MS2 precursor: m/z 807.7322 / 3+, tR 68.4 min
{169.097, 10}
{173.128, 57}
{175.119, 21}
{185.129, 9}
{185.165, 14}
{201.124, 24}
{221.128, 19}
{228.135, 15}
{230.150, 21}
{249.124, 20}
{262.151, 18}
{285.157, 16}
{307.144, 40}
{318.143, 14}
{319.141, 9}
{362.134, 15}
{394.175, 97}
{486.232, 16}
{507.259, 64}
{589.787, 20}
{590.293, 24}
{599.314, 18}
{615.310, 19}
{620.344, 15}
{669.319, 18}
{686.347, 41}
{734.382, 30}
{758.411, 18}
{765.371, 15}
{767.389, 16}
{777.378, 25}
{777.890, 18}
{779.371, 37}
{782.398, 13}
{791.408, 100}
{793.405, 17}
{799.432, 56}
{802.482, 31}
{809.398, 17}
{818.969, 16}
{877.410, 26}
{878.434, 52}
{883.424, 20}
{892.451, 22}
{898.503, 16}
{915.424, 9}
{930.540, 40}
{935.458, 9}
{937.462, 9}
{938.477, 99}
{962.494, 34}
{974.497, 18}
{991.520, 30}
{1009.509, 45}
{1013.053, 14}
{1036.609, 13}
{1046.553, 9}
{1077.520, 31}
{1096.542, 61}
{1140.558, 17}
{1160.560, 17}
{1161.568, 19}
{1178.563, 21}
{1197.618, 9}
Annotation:
- y2+ +C(cam)K, 307.144
- y3+ +S, 394.175
- y4+ +L, 507.259
- y5+ +I, 620.344
- y6+ +N, 734.382
- y7+ +G, 791.408
- y8+ +F, 938.477
- y9+ +A, 1009.509
- y10+ +S, 1096.542
- b2+ +SI, 201.124
- b5+ +DNK(cam), 615.310
- b6+ +A, 686.347
- b7+ +L, 799.432
- b8+ +Y, 962.494
- b9+ +D, 1077.520
- b10+ +T, 1178.563
- b10++, 589.787
- b6-NH3+, 669.319
- b7-NH3+, 782.398
- b10-H2O+, 1160.560
- a2+, 173.128
- int AL, 185.129
- int TF-CO, 221.128
- int NI, 228.135
- int TF, 249.124
- int GNI, 285.157
- int FGN, 319.141
- int DNK(cam)A, 486.232
- b10++ isotope, 590.293
- b10-H2O+ isotope, 1161.568
Ranked matches:
1) SIDNK(cam)ALYDTFSAFGNILSC(cam)K [uncertain, 45%]
2) SID(cam)NKALYDTFSAFGNILSC(cam)K [outside chance, 20%]
3) something unlisted [outside chance, 35%]
The fragments leave the site open.

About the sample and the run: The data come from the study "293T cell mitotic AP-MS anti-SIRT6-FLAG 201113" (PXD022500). Biological source: Homo sapiens. Sample conditions: strain: HEK293T; material: cells; treatment: paclitaxel (mitotic arrest); time: mitosis; medium: DMEM with 10% fetal bovine serum; extract: anti-FLAG immunoprecipitation, in-gel digest. Digestion enzyme: trypsin. The spectra come from Q Exactive HF, and fragmentation was by HCD.